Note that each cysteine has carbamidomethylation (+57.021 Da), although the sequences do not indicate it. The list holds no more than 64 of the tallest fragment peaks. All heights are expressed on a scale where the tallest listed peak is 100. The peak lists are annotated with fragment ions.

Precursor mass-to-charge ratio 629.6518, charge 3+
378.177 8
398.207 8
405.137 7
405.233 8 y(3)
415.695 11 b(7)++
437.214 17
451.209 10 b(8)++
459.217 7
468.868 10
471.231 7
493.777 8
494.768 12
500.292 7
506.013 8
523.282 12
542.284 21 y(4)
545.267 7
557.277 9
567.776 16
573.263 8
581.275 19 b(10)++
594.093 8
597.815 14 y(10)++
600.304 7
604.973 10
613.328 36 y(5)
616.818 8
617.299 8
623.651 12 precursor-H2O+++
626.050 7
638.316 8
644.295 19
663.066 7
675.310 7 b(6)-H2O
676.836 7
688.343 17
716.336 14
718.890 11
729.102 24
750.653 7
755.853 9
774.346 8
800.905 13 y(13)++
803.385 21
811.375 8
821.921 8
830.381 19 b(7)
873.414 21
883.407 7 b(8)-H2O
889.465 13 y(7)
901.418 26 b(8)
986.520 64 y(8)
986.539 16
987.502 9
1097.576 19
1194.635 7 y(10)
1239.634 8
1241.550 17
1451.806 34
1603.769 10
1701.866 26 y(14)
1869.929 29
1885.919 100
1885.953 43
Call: GQTDKYHAPYIAHVMR
Conf.: near certain
PTMs: none; Molecular formula: C84H127N25O23S; Explained intensity: 32%; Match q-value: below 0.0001; Residues whose order the peaks leave open: G1-Q2, D4-Y6, V14-R16

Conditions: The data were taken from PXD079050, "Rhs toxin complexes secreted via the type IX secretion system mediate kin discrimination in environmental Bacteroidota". organism=Chryseobacterium nematophagum. The sample: material: culture supernatant (secreted proteins); genotype: wild type; time: overnight culture; extract: TCA precipitation. Proteolysis was carried out with trypsin. Mass spectrometer: timsTOF HT.